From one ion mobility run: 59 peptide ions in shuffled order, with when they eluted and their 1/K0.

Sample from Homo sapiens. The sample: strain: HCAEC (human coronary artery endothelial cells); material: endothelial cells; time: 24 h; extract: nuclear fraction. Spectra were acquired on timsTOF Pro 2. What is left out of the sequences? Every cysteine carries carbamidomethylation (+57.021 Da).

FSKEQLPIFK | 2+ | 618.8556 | 25.2 min | 0.932
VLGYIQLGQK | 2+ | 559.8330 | 27.1 min | 0.901
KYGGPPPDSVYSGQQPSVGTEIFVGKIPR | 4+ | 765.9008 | 33.8 min | 1.008
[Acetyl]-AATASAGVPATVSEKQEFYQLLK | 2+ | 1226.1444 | 42.0 min | 1.334
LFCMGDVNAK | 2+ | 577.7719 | 23.3 min | 0.896
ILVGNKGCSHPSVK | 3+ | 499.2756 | 8.2 min | 0.818
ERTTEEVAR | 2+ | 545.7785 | 6.9 min | 0.857
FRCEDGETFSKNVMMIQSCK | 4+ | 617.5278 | 24.6 min | 0.873
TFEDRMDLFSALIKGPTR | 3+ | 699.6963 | 43.3 min | 0.980
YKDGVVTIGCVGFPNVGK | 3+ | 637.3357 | 33.7 min | 0.870
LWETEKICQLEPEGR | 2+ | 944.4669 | 27.7 min | 1.154
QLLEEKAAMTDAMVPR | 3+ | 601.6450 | 27.3 min | 0.888
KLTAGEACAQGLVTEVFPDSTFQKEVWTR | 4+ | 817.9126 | 42.4 min | 1.046
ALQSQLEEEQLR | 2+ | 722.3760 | 20.1 min | 0.987
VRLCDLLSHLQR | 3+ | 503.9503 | 33.9 min | 0.815
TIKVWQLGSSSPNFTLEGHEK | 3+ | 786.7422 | 32.2 min | 0.989
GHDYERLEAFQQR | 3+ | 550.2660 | 14.5 min | 0.843
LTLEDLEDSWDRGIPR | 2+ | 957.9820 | 44.7 min | 1.169
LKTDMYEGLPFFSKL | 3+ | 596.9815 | 46.0 min | 0.807
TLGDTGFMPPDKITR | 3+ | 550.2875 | 26.6 min | 0.841
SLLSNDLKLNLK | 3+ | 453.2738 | 31.8 min | 0.796
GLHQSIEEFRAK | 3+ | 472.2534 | 12.1 min | 0.797
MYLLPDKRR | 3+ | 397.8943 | 12.7 min | 0.724
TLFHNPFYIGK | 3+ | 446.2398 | 32.6 min | 0.793
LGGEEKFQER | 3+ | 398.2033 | 8.8 min | 0.701
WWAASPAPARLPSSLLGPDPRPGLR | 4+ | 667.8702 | 40.3 min | 0.974
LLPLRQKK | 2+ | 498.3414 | 7.8 min | 0.879
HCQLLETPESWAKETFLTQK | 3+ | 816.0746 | 38.7 min | 0.989
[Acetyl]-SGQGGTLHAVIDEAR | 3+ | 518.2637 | 14.3 min | 0.735
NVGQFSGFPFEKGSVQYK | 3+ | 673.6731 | 32.0 min | 0.928
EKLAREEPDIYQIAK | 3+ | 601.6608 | 19.4 min | 0.869
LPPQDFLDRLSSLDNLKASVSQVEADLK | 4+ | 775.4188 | 50.8 min | 1.000
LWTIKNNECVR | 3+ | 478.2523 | 16.6 min | 0.803
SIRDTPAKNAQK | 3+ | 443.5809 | 6.7 min | 0.781
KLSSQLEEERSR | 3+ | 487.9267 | 7.7 min | 0.793
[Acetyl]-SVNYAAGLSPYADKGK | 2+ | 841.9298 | 27.2 min | 1.147
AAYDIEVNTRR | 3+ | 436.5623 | 13.5 min | 0.764
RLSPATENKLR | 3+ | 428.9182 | 7.7 min | 0.799
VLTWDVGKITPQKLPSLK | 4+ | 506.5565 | 37.2 min | 0.854
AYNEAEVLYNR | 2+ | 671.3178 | 20.1 min | 0.961
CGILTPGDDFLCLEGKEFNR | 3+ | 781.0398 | 43.2 min | 1.005
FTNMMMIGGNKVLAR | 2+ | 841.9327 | 29.9 min | 1.139
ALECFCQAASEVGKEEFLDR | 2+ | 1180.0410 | 36.6 min | 1.281
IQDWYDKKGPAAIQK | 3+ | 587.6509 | 15.2 min | 0.849
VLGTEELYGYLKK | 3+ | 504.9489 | 31.5 min | 0.784
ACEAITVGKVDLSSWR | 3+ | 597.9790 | 32.4 min | 0.919
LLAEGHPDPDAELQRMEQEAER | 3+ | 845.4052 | 30.5 min | 1.067
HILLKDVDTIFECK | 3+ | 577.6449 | 33.6 min | 0.885
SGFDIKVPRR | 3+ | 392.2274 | 14.8 min | 0.721
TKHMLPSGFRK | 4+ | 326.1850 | 8.1 min | 0.676
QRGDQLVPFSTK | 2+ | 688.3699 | 18.7 min | 0.986
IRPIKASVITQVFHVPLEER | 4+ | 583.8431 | 36.4 min | 0.900
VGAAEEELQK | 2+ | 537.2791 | 10.0 min | 0.857
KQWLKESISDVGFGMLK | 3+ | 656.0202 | 36.3 min | 0.865
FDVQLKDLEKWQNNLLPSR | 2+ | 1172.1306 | 42.9 min | 1.312
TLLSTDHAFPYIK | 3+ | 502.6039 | 32.3 min | 0.833
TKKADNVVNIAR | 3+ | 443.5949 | 8.4 min | 0.793
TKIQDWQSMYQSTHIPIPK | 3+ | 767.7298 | 34.4 min | 1.014
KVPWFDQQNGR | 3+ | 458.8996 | 18.0 min | 0.745